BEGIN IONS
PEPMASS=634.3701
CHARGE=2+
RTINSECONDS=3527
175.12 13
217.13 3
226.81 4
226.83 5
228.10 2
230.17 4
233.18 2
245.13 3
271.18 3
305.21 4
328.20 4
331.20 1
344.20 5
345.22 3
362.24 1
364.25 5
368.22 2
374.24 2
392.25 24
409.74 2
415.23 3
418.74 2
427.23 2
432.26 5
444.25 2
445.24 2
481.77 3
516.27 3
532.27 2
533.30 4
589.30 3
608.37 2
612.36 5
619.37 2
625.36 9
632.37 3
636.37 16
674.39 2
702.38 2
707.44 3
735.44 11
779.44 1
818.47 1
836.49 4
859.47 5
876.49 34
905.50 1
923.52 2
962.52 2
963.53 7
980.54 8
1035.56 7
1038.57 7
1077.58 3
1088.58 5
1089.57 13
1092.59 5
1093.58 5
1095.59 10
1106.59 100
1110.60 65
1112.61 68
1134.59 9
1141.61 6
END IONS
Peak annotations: {"y8": 876.49, "b1": 392.25, "b3": 636.37, "y1": 175.12, "b4": 735.44, "precursor-H2O++": 625.36, "b7": 980.54, "int PFV": 344.20, "y4": 432.26, "y8-NH3": 859.47, "a1": 364.25, "y3-NH3": 328.20, "whole tag": 305.21, "b5": 836.49, "y5": 533.30, "y3": 345.22, "y4-NH3": 415.23, "y6": 632.37, "y5-NH3": 516.27, "a4": 707.44, "int PFVTSG": 589.30, "y2-NH3": 271.18, "b6": 923.52, "b7-H2O": 962.52, "int PFVT": 445.24, "a3": 608.37, "int PFVTS": 532.27, "b5-H2O": 818.47, "b6-H2O": 905.50, "y7": 779.44}
Best hit: [TMTpro]-SPFVTSGIR
Assignment confidence: very high, 99%
Could also be: n/a
Formula: C51[13C]7H95N13[15N]2O16 | Calculated mass: 1266.7257 Da | Mass error: -0.0 ppm | Backbone bonds with an ion: 8 of 8

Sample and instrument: The digestion used trypsin. Mass spectrometer: Orbitrap Fusion Lumos.